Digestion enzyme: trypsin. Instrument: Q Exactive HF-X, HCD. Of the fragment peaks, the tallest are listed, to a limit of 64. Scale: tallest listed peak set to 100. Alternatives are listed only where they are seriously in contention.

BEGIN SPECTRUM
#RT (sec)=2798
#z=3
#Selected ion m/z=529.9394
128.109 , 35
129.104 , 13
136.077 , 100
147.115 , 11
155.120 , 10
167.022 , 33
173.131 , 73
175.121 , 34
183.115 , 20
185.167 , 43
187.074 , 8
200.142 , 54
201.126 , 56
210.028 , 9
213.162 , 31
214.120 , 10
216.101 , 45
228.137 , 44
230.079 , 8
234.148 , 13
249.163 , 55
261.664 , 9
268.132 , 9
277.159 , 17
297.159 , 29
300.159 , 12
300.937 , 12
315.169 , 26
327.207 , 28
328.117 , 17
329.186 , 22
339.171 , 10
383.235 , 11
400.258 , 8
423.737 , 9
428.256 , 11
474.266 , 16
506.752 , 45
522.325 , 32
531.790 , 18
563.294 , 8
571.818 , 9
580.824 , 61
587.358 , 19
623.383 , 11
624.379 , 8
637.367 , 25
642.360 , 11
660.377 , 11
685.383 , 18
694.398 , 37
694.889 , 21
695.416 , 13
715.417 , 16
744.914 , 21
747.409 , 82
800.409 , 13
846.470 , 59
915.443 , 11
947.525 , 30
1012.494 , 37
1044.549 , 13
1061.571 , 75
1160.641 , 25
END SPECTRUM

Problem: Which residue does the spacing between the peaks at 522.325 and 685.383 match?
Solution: The residue matching the gap of 163.058 is tyrosine (Y), residue mass 163.063.

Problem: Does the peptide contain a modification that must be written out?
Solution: Yes, deamidation on N7.

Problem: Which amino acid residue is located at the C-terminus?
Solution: R (arginine).

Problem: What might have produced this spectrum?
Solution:
- YLADIPN(+0.98)DYPIHR (99%)

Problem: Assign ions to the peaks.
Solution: imm Y (136.077); a2 (249.163); y8^2+ (506.752); y8 (1012.494); y1 (175.121); y4 (522.325); y5 (685.383); PN(+0.98)D internal (328.117); b2 (277.159); y6 (800.409); LAD internal (300.159); y7 (915.443); y4^2+ (261.664); y9^2+ (563.294)

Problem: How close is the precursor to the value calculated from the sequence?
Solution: Theory gives m/z 529.9316; the error is then +14.8 ppm.

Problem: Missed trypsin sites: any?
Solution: No site was missed.

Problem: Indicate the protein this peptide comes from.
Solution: Aldo/keto reductase (KII88_07465, A0AB35G0I0, Leuconostoc gelidum), residues 234 to 246.